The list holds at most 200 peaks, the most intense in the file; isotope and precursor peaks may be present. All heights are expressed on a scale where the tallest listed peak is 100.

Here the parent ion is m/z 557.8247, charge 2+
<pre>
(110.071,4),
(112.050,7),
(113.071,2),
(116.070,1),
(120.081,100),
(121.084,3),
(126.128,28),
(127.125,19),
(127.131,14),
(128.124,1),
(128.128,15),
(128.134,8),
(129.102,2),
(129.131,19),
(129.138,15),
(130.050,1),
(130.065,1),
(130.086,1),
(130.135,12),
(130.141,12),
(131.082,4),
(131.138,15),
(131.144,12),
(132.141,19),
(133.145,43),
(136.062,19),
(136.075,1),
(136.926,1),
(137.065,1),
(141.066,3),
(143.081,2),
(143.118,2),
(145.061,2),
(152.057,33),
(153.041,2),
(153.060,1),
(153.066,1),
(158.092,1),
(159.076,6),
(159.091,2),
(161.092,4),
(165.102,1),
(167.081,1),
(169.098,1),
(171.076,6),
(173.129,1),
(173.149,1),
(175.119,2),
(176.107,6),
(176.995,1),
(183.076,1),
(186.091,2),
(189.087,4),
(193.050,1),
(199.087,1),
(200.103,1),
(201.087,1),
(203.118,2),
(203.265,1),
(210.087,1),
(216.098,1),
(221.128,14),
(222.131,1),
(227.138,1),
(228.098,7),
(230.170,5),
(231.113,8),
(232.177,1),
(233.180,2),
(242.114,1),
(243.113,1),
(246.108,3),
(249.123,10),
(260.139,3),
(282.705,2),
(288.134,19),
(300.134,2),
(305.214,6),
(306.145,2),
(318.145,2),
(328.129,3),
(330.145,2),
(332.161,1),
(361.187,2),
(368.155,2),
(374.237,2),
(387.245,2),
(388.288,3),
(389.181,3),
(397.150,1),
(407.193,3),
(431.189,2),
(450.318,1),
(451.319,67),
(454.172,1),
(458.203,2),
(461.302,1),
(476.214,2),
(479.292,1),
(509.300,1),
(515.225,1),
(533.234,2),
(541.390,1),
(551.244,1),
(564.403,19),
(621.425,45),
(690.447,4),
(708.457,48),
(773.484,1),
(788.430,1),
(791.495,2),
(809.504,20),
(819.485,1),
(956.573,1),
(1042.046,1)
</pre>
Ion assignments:
y1 +K[TMTpro]: 451.32
y2 +L: 564.40
y3 +G: 621.43
y4 +S: 708.46
y5 +T: 809.50
y6 +F: 956.57
b2 +GT: 159.08
b3 +F: 306.15
b4 +T: 407.19
b6 +SG: 551.24
y4-H2O: 690.45
y5-H2O: 791.50
b2-H2O: 141.07
b3-H2O: 288.13
b4-H2O: 389.18
b5-H2O: 476.21
b6-H2O: 533.23
SG internal: 145.06
TS-CO internal: 161.09
TS-H2O internal: 171.08
TS internal: 189.09
TF-CO internal: 221.13
TSG-H2O internal: 228.10
TF-H2O internal: 231.11
TSG internal: 246.11
TF internal: 249.12
imm(F): 120.08
tag ion: 305.21
reporter: 126.13
reporter: 127.13
reporter: 127.13
reporter: 128.12
reporter: 128.13
reporter: 128.13
reporter: 129.13
reporter: 129.14
reporter: 130.14
reporter: 130.14
reporter: 131.14
reporter: 131.14
reporter: 132.14
reporter: 133.15
imm(F)+i: 121.08
TF-CO internal+i: 222.13
Leading candidate: GTFTSGLK[TMTpro]
Posterior probability: 0.99
Next best: n/a
PTMs: a TMTpro tag on K8
Backbone bonds with an ion: 6 of 7
Observed mass: 1113.635 Da

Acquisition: The sample analysed here came from Rattus norvegicus. Experimental condition: material: hippocampus; time: young adult (8 weeks old at start); extract: phosphopeptide enrichment; tmt mix: ethanol gavage and water gavage rats; fraction: 10. For digestion, trypsin was used. MS/MS acquired on Q Exactive HF.